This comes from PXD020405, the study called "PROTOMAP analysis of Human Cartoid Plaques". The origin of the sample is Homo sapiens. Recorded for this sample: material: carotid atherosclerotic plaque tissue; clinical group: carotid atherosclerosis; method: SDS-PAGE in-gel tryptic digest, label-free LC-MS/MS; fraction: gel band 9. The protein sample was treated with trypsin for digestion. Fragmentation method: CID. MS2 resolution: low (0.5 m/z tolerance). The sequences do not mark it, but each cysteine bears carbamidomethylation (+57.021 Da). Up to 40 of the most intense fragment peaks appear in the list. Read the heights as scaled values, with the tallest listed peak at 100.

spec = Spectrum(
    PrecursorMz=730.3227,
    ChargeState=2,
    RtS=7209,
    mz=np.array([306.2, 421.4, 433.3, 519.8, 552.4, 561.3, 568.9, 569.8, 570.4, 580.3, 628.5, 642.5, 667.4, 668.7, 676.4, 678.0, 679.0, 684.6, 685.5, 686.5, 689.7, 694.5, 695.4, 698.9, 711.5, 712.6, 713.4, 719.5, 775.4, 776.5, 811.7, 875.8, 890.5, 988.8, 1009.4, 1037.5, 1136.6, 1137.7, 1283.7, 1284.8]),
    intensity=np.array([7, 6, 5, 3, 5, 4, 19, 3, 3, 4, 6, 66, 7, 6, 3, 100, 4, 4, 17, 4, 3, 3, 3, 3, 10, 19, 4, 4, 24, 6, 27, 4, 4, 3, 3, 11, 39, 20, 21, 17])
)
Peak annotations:
570.4  y5
685.5  y6
433.3  b4
561.3  b5
676.4  b6
775.4  b7
890.5  b8
1037.5  b9
1136.6  b10
1283.7  b11
306.2  y3-H2O
552.4  y5-H2O
667.4  y6-H2O
686.5  y6 13C
776.5  b7 13C
1137.7  b10 13C
1284.8  b11 13C
Match: FGVEQDVDM(+15.99)VFAS, 99%
Modified residues: oxidation on M9
Chemical formula: C64H94N14O23S
Calculated mass: 1458.6337 Da
Share of listed intensity explained: 39%
Backbone bonds with an ion: 8 of 12
Protein's organism: Homo sapiens
Neutral mass: 1458.631 Da
Order taken from the database: F1-E4, A12-S13